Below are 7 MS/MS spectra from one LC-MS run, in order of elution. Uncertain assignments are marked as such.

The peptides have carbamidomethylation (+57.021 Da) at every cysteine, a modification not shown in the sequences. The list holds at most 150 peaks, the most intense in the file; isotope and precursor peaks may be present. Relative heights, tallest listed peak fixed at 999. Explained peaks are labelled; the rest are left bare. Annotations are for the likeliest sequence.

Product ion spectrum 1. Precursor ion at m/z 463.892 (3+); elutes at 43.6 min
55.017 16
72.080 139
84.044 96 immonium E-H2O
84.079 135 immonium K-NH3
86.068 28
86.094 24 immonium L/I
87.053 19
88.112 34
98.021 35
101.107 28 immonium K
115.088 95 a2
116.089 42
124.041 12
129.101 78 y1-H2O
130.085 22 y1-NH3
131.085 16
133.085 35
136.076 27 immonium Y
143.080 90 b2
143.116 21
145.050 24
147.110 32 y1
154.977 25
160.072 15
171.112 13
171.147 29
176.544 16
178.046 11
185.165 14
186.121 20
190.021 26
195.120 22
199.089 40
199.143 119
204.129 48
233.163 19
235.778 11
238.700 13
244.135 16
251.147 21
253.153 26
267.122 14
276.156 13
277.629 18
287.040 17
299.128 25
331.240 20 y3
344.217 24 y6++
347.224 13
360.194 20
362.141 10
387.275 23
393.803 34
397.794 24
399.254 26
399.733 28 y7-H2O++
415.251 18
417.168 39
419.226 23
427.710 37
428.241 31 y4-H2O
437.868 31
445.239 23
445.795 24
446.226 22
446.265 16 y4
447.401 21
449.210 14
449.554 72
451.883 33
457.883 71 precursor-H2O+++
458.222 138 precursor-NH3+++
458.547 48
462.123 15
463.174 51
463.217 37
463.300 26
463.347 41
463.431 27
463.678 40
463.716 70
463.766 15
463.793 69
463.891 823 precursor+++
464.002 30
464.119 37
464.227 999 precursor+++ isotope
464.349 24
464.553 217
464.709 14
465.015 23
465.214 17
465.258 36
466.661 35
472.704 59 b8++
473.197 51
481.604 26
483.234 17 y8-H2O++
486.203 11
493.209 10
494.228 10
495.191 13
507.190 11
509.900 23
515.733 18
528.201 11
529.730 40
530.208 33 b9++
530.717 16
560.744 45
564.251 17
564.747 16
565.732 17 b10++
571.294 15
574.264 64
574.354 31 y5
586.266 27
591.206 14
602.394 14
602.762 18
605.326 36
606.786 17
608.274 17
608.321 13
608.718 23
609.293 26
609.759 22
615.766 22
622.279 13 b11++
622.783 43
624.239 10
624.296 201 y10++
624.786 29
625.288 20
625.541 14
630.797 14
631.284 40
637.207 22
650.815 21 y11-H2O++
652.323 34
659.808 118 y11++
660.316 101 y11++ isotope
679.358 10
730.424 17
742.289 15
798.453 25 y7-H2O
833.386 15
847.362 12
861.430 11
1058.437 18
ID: AATYEEIKDAIK with a calcium ion in place of two protons (+37.947 Da); the site is not settled
Confidence in the match: 90%

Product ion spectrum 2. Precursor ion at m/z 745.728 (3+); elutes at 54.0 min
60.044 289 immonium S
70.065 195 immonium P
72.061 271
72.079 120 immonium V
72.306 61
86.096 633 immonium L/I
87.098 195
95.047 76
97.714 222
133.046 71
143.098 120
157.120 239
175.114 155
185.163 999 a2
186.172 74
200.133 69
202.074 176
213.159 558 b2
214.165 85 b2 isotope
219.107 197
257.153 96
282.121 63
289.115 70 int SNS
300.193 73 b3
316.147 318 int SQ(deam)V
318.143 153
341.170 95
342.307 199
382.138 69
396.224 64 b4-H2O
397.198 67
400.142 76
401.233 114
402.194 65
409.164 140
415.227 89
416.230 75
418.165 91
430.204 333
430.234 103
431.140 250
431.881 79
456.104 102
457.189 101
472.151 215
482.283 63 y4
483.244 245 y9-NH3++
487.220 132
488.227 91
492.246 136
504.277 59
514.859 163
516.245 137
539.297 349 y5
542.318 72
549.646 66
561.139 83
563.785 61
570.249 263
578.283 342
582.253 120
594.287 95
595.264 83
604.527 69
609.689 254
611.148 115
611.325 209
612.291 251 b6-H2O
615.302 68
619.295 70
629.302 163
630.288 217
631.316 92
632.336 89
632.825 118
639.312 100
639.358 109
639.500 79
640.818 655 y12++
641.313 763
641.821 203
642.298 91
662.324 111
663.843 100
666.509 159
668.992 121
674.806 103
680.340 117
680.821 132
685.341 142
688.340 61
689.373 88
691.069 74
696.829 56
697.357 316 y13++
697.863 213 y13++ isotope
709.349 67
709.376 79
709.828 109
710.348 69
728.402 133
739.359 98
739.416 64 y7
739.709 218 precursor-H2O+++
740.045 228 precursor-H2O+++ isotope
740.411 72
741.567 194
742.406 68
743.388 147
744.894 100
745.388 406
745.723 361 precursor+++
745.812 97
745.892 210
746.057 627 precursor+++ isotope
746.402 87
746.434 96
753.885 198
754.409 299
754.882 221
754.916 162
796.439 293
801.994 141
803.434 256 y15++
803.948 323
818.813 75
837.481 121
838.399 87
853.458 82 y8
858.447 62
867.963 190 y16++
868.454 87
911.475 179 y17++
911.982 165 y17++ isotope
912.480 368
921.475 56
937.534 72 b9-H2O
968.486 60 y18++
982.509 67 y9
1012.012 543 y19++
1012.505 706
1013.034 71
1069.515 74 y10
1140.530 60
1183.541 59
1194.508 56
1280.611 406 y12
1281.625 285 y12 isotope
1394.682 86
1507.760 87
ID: LVSNSQ(deam)VILPNSENTVGGHLR
Confidence in the match: 85%
Elemental formula: C95H159N29O33; Theoretical neutral mass: 2234.1655 Da; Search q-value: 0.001

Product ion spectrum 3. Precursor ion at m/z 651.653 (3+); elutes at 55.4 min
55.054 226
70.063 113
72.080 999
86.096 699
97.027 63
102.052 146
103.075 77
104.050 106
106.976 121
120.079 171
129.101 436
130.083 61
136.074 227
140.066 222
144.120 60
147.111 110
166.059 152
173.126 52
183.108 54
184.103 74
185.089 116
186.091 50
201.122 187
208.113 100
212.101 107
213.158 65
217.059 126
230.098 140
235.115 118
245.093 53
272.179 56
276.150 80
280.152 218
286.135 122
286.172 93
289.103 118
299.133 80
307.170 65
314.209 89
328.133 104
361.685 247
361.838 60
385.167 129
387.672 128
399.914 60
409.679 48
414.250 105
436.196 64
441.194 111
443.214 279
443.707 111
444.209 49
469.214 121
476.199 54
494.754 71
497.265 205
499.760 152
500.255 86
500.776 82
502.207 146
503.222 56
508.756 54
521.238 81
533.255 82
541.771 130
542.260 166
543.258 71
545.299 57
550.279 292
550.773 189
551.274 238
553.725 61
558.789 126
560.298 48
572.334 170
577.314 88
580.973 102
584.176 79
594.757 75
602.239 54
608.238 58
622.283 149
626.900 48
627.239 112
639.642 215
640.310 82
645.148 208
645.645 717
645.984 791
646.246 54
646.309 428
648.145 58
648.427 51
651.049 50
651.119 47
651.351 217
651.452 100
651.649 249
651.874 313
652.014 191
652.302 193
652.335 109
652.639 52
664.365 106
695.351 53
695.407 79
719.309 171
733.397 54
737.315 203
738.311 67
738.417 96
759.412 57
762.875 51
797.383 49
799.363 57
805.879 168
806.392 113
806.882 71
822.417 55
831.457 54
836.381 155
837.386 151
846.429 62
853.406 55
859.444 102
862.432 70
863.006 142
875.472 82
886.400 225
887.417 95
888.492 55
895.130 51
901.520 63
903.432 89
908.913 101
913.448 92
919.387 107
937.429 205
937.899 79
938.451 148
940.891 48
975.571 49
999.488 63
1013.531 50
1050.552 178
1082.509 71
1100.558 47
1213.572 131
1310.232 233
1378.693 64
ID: unknown

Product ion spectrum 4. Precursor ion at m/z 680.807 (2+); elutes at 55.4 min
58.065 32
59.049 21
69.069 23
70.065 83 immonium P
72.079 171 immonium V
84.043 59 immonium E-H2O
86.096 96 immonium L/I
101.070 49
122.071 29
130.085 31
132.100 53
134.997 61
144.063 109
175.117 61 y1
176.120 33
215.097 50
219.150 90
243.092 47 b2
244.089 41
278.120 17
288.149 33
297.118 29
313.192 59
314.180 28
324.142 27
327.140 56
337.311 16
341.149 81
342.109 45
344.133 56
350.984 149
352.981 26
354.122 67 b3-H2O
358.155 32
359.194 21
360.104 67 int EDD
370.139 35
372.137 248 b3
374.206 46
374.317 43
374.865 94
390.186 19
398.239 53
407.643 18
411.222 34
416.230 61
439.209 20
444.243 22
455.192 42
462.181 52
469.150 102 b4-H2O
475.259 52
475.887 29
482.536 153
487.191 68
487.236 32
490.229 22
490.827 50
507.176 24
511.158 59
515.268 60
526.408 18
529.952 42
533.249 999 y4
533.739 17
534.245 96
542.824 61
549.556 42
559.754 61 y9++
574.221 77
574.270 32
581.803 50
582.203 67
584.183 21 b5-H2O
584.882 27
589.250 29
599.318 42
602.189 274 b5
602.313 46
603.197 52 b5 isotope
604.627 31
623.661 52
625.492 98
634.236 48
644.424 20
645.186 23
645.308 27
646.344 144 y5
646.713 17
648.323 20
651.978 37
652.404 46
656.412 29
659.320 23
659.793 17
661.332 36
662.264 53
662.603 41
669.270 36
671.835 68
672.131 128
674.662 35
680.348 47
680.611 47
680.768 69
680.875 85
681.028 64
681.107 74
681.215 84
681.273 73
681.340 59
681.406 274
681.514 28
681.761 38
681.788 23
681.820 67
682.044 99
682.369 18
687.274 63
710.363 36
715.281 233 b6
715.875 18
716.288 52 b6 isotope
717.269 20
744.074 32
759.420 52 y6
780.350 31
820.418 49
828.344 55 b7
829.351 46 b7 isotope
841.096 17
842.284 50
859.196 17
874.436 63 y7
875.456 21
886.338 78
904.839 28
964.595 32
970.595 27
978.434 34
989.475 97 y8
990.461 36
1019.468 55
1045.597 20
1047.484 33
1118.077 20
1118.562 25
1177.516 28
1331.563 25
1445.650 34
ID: (fo)-DVEDDIIPTCR
Confidence in the match: 85%
Elemental formula: C55H89N15O23S; Theoretical neutral mass: 1359.5976 Da; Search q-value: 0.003

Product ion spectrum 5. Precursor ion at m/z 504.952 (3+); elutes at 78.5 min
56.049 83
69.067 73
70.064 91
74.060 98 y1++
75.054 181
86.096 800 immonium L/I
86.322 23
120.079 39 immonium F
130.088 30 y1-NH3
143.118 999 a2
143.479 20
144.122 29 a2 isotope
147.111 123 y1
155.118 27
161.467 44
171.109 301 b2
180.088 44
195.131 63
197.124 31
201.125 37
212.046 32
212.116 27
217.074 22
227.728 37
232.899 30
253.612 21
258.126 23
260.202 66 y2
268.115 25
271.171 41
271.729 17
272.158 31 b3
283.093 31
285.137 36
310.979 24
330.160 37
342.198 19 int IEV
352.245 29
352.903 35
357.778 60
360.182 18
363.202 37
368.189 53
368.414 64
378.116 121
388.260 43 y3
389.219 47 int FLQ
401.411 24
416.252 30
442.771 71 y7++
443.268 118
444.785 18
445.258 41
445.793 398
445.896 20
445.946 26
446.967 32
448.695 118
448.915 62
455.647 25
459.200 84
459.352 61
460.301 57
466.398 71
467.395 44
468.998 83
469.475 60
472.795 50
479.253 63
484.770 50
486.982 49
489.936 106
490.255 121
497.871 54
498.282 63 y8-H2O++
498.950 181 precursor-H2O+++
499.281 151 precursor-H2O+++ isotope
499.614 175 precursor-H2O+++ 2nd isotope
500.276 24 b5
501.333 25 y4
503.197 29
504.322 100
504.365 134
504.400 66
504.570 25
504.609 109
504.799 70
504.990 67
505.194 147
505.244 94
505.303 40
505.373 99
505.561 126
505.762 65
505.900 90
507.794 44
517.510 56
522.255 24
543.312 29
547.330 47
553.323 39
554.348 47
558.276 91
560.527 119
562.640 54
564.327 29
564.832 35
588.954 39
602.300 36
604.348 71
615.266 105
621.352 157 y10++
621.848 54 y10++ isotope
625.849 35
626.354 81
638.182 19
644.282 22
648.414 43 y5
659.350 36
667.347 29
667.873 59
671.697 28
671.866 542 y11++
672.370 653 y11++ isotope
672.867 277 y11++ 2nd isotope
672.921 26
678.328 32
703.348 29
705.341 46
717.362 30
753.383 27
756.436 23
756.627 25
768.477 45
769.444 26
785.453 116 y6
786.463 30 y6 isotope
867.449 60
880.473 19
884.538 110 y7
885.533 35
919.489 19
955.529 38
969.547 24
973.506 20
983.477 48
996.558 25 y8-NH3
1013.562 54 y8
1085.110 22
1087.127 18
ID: GITDIEVHFLQIK
Confidence in the match: 99%
Elemental formula: C70H113N17O20; Theoretical neutral mass: 1511.8348 Da; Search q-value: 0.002

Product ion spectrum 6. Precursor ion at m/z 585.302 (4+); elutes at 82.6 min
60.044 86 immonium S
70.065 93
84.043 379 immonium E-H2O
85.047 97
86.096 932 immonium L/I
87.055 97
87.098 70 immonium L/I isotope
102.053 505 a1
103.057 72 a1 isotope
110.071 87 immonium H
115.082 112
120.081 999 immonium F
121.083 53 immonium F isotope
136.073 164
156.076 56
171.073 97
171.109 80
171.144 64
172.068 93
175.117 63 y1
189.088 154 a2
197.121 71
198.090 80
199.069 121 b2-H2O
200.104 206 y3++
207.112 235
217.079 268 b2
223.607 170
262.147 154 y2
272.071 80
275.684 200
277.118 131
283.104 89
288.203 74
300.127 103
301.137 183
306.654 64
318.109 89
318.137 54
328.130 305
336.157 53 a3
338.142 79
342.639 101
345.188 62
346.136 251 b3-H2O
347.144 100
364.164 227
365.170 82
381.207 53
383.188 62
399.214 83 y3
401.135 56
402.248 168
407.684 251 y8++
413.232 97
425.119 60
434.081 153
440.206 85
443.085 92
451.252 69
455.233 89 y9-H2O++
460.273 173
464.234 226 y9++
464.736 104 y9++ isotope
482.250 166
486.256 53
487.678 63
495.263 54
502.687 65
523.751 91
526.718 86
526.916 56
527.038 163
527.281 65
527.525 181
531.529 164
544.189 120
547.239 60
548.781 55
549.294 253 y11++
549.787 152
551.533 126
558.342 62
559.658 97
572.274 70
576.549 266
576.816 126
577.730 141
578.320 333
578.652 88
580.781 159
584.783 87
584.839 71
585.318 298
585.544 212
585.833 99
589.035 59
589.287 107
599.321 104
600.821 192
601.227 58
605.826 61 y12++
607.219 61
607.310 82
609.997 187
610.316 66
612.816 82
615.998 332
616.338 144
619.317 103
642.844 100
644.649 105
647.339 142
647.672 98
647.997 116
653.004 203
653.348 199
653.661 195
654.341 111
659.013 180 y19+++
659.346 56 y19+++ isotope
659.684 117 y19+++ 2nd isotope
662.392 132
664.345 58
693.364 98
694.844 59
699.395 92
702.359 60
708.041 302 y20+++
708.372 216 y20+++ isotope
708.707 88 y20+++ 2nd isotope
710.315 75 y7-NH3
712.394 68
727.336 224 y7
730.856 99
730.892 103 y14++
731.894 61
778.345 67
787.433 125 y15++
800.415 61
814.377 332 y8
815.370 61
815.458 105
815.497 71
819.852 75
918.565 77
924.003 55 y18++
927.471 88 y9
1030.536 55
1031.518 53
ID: ESFQN(deam)GTLHLIGLLSDGGVHSR
Confidence in the match: 70%
Close rivals: ESFQ(deam)NGTLHLIGLLSDGGVHSR [10%]

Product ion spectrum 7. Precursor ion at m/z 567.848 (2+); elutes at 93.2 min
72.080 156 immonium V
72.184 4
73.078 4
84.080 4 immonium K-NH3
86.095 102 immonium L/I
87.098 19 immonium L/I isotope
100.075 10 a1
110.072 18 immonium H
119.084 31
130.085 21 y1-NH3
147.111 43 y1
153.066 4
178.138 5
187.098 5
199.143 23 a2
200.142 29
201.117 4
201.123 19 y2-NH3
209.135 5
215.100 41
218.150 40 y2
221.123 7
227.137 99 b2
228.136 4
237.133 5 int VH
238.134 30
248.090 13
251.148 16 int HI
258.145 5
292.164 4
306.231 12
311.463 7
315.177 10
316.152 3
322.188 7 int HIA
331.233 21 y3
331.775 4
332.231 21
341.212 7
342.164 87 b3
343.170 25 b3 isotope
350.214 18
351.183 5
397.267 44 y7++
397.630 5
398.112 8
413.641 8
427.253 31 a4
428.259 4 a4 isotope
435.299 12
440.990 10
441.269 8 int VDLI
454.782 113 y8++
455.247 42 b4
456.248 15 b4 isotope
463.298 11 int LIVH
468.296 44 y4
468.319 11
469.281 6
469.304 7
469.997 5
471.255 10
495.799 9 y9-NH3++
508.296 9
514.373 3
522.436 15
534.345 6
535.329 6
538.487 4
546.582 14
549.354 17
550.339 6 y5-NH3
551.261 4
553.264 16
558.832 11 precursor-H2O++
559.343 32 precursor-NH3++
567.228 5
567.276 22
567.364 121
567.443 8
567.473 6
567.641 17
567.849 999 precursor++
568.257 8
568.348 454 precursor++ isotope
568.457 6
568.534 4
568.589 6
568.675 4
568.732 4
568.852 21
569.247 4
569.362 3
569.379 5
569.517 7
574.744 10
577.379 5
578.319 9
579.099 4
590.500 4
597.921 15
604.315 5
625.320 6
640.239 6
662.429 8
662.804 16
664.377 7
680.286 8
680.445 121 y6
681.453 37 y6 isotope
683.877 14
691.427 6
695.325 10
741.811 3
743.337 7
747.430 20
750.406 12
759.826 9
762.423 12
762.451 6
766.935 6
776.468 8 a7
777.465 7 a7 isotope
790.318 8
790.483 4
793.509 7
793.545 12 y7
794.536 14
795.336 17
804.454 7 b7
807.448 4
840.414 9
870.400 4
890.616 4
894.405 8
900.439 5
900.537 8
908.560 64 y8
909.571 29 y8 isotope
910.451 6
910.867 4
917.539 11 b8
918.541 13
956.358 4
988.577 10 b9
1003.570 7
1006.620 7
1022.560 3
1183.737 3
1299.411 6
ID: (fo)-VVDLIVHIAK
Confidence in the match: 85%
Elemental formula: C53H91N13O14; Theoretical neutral mass: 1133.6808 Da; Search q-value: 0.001

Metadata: Sample species: Morus alba. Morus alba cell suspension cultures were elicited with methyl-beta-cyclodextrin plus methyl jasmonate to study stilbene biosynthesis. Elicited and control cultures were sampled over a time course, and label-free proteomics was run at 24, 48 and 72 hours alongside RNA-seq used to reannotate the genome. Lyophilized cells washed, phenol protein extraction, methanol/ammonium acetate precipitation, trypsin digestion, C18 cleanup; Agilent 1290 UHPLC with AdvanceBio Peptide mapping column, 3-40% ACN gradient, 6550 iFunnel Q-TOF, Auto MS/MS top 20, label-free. Conditions of this sample: material: suspension culture cells; extract: total protein, phenol extraction, tryptic digest; time: 72 h. Enzymatic digestion was performed using trypsin. Which instrument and fragmentation? 6550 iFunnel Q-TOF LC/MS and CID.